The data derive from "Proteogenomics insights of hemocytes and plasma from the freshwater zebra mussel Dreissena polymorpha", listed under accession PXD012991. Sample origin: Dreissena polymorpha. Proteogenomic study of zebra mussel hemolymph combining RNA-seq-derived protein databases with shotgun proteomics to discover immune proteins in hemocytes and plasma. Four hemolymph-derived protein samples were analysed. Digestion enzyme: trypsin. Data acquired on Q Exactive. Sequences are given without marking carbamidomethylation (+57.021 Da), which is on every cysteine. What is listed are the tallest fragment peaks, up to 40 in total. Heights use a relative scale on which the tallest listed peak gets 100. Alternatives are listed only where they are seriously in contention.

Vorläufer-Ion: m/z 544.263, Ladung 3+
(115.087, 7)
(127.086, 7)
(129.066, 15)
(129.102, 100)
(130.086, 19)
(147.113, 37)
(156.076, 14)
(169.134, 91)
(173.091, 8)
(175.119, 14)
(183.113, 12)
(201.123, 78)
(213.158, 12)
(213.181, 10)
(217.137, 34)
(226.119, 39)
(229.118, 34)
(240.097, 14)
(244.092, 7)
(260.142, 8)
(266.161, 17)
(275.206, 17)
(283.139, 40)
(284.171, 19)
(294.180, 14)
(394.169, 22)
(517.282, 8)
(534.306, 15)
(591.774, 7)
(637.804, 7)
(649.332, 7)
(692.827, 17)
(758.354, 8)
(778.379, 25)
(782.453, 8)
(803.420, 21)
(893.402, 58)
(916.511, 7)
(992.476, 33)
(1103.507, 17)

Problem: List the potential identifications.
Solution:
- VEQGPQVDEDQMKK [very strong]

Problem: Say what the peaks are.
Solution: [(129.102, "y1-H2O"), (130.086, "y1-NH3"), (147.113, "y1"), (201.123, "a2"), (226.119, "int PQ"), (229.118, "b2"), (244.092, "int DQ"), (260.142, "int MK"), (275.206, "y2"), (283.139, "int QGP"), (517.282, "y4-NH3"), (534.306, "y4"), (637.804, "y11++"), (649.332, "y5"), (692.827, "y12-H2O++"), (778.379, "y6"), (893.402, "y7"), (992.476, "y8"), (1103.507, "y9-NH3")]